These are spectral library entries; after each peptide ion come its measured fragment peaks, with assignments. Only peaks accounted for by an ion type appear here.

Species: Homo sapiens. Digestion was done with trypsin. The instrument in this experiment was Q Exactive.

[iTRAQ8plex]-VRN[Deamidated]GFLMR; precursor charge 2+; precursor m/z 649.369
[104.053, 1631] immonium M
[112.087, 1444] immonium R-NH3
[158.093, 2121] y1-NH3
[175.119, 10000] y1
[289.133, 1467] y2-NH3
[318.182, 959] int. GFL
[404.278, 3549] b1
[560.381, 1271] b2
[623.333, 8501] y5
[640.363, 1167] precursor-H2O++
[640.857, 3850] precursor-NH3++
[658.384, 1245] b3-NH3
[675.408, 3890] b3
[738.360, 2736] y6
Probability correct: 98%

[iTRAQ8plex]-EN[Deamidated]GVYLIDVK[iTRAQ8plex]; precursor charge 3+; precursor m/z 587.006
[136.076, 10000] immonium Y
[199.181, 1008] int. LI-CO
[201.123, 411] int. ID-CO
[227.175, 298] int. LI
[229.118, 713] int. ID
[249.160, 1027] int. YL-CO
[277.155, 545] int. YL
[305.208, 1027] intact tag
[342.201, 475] int. LID
[434.252, 3020] b1
[451.315, 7866] y1
[549.280, 5200] b2
[550.383, 4382] y2
[578.306, 377] a3
[606.301, 4070] b3
[647.401, 245] y3-H2O
[665.411, 4175] y3
[677.375, 2286] a4
[687.361, 493] b4-H2O
[705.369, 7993] b4
[778.492, 1125] y4
[840.436, 1367] a5
[850.418, 272] b5-H2O
[868.432, 6357] b5
[953.526, 576] a6
[981.515, 2163] b6
Probability correct: 99%